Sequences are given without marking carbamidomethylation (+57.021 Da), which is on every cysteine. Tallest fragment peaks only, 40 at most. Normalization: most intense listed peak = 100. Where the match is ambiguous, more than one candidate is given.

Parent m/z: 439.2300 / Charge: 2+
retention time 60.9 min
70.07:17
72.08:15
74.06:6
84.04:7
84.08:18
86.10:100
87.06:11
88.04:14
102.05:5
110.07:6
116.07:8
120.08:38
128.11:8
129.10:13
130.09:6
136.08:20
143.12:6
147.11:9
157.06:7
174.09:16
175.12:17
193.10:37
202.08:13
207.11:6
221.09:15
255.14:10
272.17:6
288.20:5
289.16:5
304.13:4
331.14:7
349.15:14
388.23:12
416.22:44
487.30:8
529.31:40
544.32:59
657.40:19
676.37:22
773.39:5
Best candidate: NSFLGSPR
Confidence: very high, 99%
Modified residues: none
Molecular formula: C38H60N12O12
Monoisotopic mass: 876.4454 Da
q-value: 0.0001
Neutral mass: 876.445 Da
Residues the ladder does not order: N1-S2, G5-S6
Fragment annotation: L/I immonium = 86.10; y4 = 416.22; y5 = 529.31; F immonium = 120.08; y6 = 676.37; y1 = 175.12; P immonium = 70.07; a2 = 174.09; b3 = 349.15; b2 = 202.08; a1 = 87.06; y2-NH3 = 255.14; b3-H2O = 331.14; y2 = 272.17

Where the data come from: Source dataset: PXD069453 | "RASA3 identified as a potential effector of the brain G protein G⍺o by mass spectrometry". This one is from Mus musculus. The study asks whether activated Gαo directly binds effector proteins in the brain. Gαo complexes were immunopurified from mouse brain lysates pretreated with GDP or GTPγS, with control IgG immunoprecipitations as negative controls, in triplicate, and analysed by LC-MS/MS to find proteins enriched with active Gαo. Sample details: material: whole brain lysate immunoprecipitate; treatment: control IgG IP; extract: gel plug in-gel tryptic digest. The protease here was trypsin. MS2 spectra: HCD, acquired on Q Exactive Plus.